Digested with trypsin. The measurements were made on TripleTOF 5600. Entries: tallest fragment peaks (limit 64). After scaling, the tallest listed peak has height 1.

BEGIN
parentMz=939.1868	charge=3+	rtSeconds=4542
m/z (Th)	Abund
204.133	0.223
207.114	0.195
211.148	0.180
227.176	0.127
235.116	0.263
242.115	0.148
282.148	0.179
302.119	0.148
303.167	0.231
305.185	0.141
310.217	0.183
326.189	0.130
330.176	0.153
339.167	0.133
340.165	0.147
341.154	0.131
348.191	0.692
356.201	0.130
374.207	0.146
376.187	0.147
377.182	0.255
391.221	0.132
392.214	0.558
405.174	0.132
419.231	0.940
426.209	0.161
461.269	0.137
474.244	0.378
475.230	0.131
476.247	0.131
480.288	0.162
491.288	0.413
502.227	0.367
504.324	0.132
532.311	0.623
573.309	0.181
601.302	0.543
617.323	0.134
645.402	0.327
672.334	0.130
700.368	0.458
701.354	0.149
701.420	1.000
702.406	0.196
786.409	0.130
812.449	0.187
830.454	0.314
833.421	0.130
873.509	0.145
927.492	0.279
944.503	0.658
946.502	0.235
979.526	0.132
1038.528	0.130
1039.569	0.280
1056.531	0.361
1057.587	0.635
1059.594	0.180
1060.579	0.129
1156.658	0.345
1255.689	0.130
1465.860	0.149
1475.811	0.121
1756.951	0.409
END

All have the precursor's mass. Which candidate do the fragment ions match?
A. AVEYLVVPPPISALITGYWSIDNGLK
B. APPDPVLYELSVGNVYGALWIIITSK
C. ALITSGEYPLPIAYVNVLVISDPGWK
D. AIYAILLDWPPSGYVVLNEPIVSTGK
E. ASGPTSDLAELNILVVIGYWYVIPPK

D, peptide AIYAILLDWPPSGYVVLNEPIVSTGK. How many b and y ions does each candidate match? 0 for A, 0 for B, 1 for C, 17 for D and 0 for E.

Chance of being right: 99%
Explained peaks:
204.133 → y2
305.185 → y3
392.214 → y4
491.288 → y5
701.420 → y7
830.454 → y8
944.503 → y9
1057.587 → y10
1475.811 → y14
1756.951 → y17
348.191 → b3
419.231 → b4
532.311 → b5
645.402 → b6
873.509 → b8
1059.594 → b9
1156.658 → b10
374.207 → y4-H2O
812.449 → y8-H2O
927.492 → y9-NH3
1039.569 → y10-H2O
330.176 → b3-H2O
227.176 → internal IL
242.115 → internal PSG
282.148 → internal PPS
339.167 → internal PPSG
502.227 → internal PPSGY
601.302 → internal PPSGYV